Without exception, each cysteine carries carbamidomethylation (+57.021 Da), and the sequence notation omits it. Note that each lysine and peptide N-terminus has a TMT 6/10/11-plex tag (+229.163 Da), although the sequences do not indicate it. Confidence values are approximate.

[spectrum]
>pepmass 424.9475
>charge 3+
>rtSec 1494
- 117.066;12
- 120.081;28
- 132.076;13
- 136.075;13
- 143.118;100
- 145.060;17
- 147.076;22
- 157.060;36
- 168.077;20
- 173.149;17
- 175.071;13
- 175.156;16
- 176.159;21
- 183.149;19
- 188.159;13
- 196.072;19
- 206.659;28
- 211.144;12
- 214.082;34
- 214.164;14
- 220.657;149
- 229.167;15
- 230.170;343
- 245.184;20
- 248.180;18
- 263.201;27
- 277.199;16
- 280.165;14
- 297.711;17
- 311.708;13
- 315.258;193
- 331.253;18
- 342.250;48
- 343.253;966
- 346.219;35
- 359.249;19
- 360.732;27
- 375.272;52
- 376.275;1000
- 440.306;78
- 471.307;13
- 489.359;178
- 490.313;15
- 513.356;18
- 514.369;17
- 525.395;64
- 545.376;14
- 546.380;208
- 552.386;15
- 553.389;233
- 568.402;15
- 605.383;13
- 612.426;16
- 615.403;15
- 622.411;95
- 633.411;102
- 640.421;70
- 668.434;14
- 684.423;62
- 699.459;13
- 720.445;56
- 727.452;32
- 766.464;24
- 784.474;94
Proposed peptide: IPLSSGIK
ID confidence: 99%
Runners-up: n/a
Mods: only the fixed ones
Molecular formula: C53[13C]8H107N11[15N]2O15
Monoisotopic mass: 1271.8219 Da
Error: -0.9 ppm
Intensity explained: 80%
Backbone bonds with an ion: 7 of 7
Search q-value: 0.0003
Source protein: Sarcoplasmic/endoplasmic reticulum calcium ATPase 2 (ATP2A2, Q03669)
Position in protein: 534-541
Observed mass: 1271.821 Da
Order taken from the database: none
Annotation:
- 117.066: SG-CO internal
- 145.060: SG internal
- 147.076: SS-CO internal
- 157.060: SS-H2O internal
- 175.071: SS internal
- 183.149: PL-CO internal
- 211.144: PL internal
- 230.170: tag ion
- 245.184: y(2)(2+)
- 315.258: a(1)
- 343.253: b(1)
- 359.249: y(1)-NH3
- 376.275: y(1)
- 440.306: b(2)
- 489.359: y(2)
- 525.395: a(3)
- 546.380: y(3)
- 553.389: b(3)
- 612.426: a(4)
- 615.403: y(4)-H2O
- 622.411: b(4)-H2O
- 633.411: y(4)
- 640.421: b(4)
- 699.459: a(5)
- 720.445: y(5)
- 727.452: b(5)
- 766.464: b(6)-H2O
- 784.474: b(6)

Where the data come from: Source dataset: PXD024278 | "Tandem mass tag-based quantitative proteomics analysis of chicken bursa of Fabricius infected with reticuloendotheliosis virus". Taxonomy: Gallus gallus. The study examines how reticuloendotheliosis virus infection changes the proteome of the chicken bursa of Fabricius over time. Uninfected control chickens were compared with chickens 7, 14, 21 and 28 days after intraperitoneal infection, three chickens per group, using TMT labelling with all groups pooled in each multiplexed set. Recorded for this sample: strain: specific-pathogen-free chicken; material: bursa of Fabricius; fraction: 5. The proteins were cleaved with trypsin. Setup: Q Exactive Plus, HCD.